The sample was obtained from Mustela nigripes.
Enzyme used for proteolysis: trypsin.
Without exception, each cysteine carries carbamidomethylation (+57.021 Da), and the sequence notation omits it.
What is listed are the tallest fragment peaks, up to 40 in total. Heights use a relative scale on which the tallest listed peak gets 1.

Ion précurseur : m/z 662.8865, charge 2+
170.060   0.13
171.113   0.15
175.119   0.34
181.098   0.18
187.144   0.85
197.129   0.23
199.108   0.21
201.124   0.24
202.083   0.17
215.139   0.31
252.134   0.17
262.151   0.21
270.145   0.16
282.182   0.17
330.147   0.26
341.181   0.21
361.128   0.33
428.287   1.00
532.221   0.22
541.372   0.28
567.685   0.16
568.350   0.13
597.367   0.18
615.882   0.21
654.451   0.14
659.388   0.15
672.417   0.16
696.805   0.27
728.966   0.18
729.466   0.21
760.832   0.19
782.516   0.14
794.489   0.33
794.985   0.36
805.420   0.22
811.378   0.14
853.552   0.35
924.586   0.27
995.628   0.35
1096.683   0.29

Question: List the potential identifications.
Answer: MPTAAAQILPALK
Conf.: 99%

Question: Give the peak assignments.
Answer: 252.134 int PTA-H2O, 270.145 int PTA, 282.182 int LPA, 330.147 b3, 341.181 int PTAA, 428.287 y4, 541.372 y5, 597.367 y12++, 654.451 y6, 782.516 y7, 853.552 y8, 924.586 y9, 995.628 y10, 1096.683 y11

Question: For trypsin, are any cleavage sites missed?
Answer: No.

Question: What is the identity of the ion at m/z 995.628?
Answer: The peak at m/z 995.628 is assigned to y10, which represents the last 10 residues (AAAQILPALK), charge 1+.

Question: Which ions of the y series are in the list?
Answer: y4, y5, y6, y7, y8, y9, y10, y11 and y12.